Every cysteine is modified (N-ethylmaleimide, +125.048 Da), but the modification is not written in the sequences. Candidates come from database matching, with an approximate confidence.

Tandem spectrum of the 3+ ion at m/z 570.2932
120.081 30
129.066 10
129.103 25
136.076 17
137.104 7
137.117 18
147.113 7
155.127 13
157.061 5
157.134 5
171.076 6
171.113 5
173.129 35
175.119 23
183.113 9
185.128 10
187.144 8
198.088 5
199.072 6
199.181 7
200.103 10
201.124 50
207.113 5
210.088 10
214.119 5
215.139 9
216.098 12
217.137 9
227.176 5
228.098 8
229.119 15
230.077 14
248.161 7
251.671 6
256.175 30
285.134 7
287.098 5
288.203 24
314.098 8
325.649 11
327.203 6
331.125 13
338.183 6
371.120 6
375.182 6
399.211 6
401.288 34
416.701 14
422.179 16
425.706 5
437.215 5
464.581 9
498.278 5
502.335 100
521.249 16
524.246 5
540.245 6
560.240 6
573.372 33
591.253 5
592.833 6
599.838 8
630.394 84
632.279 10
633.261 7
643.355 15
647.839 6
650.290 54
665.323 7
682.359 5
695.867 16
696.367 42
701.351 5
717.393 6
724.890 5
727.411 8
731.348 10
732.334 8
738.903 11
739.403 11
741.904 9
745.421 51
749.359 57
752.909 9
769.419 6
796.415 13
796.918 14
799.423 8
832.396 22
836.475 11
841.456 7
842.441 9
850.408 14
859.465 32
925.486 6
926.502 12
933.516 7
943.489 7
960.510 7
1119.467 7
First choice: (+42.01)-NAGHVEVTNDGATILR
Estimated confidence: 0.70
Alternatives: none found
Measured neutral mass: 1707.858 Da
Explained peaks:
129.07  a1+
157.06  b1+
173.13  internal VT-CO
175.12  y1+
183.11  internal VT-H2O
187.14  internal TI-CO
198.09  internal TN-H2O
199.18  internal IL-CO
200.10  a2+
201.12  internal VT
210.09  b2-H2O+
215.14  internal TI
216.10  internal TN
227.18  internal IL
228.10  b2+
229.12  internal VE
230.08  internal ND
251.67  y4++
287.10  internal NDG
288.20  y2+
325.65  b6++
331.13  internal TND
375.18  b7++
401.29  y3+
416.70  b8-H2O++
422.18  b4+
425.71  b8++
502.34  y4+
521.25  b5+
540.25  b10++
560.24  b11-NH3++
573.37  y5+
630.39  y6+
632.28  b6-H2O+
633.26  b6-NH3+
650.29  b6+
727.41  y7-H2O+
731.35  b7-H2O+
732.33  b7-NH3+
745.42  y7+
749.36  b7+
832.40  b8-H2O+
841.46  y8-H2O+
842.44  y8-NH3+
850.41  b8+
859.47  y8+
943.49  y9-NH3+
960.51  y9+
1119.47  b11-NH3+

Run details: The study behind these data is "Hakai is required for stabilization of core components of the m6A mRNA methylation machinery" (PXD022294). Sample species: Drosophila melanogaster. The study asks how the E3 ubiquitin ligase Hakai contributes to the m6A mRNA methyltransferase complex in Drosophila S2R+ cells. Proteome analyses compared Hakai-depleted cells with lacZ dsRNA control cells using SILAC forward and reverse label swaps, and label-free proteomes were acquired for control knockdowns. S2R+ cells depleted by dsRNA over 6 days, MG132 for 6 h before RIPA lysis; SILAC heavy/light lysates mixed 1:1, in-gel trypsin digestion, C18 StageTips; LC-MS/MS on Q Exactive Plus, MaxQuant quantification. Sample conditions: strain: S2R+; material: cells; silac mix: Hakai knockdown (heavy) vs lacZ control knockdown (light), forward. The proteins were cleaved with trypsin. How were the spectra acquired? On Q Exactive Plus, using HCD.